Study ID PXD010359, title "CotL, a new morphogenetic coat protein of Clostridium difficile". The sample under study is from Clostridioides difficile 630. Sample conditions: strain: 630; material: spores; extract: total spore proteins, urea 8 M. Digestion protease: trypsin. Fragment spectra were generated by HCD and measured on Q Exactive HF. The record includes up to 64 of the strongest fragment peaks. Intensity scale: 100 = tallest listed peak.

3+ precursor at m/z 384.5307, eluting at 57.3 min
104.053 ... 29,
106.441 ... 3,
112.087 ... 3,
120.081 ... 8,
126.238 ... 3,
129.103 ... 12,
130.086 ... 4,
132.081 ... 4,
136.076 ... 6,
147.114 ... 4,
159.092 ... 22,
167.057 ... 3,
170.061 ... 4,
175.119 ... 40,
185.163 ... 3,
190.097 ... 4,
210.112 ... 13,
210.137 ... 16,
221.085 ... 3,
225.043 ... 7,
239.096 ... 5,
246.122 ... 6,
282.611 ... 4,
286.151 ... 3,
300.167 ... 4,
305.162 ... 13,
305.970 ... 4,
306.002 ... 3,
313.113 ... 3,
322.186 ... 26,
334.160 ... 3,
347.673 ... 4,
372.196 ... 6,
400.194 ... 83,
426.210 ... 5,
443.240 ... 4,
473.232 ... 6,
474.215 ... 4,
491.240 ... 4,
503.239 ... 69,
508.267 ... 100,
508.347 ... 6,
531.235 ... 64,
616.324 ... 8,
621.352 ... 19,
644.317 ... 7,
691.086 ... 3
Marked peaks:
y1: 175.119
y2: 322.186
y3: 508.267
y4: 621.352
b2: 286.151
b3: 400.194
b4: 531.235
b5: 644.317
y2-NH3: 305.162
y3-NH3: 491.240
y3-NH3++: 246.122
a3: 372.196
a4: 503.239
a5: 616.324
imm. M: 104.053
imm. R-NH3: 112.087
imm. F: 120.081
imm. W: 159.092
Best hit: RENMLWFR (0.99)
Chemical formula: C52H78N16O12S | Calculated monoisotopic mass: 1150.5706 Da | Explained intensity: 77% | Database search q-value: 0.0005